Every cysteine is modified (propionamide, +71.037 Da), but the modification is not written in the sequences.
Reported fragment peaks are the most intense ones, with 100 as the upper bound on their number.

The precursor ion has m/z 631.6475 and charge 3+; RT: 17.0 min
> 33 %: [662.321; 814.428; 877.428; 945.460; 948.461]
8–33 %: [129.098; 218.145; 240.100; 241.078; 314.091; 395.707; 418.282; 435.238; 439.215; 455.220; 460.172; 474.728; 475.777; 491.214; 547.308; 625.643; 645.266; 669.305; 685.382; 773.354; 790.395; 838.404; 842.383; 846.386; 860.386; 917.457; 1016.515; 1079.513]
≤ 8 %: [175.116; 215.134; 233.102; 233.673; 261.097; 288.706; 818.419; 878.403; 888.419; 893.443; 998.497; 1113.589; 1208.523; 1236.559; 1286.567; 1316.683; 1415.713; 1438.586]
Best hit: VKNLTEEMASQDESIAK, probability 50%; else VKNLTEEMASQDESLAK, probability 50%
Measured neutral mass: 1891.921 Da
Fragment ions for the first candidate: y7^2 395.71 | y8^2 439.22 | y9^2 474.73 | y5 547.31 | parent-H2O^3 625.64 | y12^2 669.31 | b6 685.38 | y7-NH3 773.35 | y7 790.40 | b7 814.43 | b15^2 838.40 | y8-NH3 860.39 | y8 877.43 | y16-H2O^2 888.42 | b8 945.46 | y9 948.46 | b9-H2O 998.50 | b9 1016.52 | y10 1079.51 | y11 1208.52

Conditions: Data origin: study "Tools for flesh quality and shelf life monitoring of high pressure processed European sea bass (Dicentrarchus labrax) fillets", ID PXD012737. Organism of origin: Dicentrarchus labrax. The peptides result from digestion with trypsin. Measurements were performed with TripleTOF 5600 as the instrument.